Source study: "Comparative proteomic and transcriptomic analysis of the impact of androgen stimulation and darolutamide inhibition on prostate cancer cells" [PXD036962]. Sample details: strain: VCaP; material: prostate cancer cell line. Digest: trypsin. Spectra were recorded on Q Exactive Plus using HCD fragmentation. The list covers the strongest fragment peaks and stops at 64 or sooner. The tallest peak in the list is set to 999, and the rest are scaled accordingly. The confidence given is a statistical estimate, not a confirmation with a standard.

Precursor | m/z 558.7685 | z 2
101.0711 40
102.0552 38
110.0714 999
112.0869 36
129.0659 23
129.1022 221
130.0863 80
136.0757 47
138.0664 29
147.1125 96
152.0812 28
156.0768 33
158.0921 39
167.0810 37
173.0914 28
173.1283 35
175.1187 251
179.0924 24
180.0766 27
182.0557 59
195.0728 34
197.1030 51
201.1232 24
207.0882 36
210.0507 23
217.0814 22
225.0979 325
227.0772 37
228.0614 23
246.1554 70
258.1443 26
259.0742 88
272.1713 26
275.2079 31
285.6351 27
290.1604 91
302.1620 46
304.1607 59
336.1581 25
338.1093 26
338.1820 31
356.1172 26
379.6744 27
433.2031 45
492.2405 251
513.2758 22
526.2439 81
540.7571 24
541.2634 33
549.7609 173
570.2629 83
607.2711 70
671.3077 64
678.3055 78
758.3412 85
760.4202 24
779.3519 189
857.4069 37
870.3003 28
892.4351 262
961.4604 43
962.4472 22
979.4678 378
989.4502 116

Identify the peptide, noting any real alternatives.
HSLTADTSER, 0.99

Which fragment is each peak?
175.1187 = y1, 304.1607 = y2, 492.2405 = y4, 607.2711 = y5, 678.3055 = y6, 779.3519 = y7, 892.4351 = y8, 979.4678 = y9, 225.0979 = b2, 338.1820 = b3, 158.0921 = y1-NH3, 961.4604 = y9-H2O, 962.4472 = y9-NH3, 207.0882 = b2-H2O, 197.1030 = a2, 549.7609 = prec-H2O++, 173.0914 = internal-TA, 173.1283 = internal-SL-CO, 201.1232 = internal-SL, 217.0814 = internal-DT, 102.0552 = immonium E, 110.0714 = immonium H, 112.0869 = immonium R-NH3

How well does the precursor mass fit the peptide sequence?
The theoretical value, m/z 558.7676, yields a relative error of +1.5 ppm.

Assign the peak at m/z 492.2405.
m/z 492.2405 is identified as y4, representing the last 4 residues (TSER), charge 1+.

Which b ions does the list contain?
b2 and b3.

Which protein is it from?
Sodium/hydrogen exchanger 2 (SLC9A2, Q9UBY0), residues 622 to 631.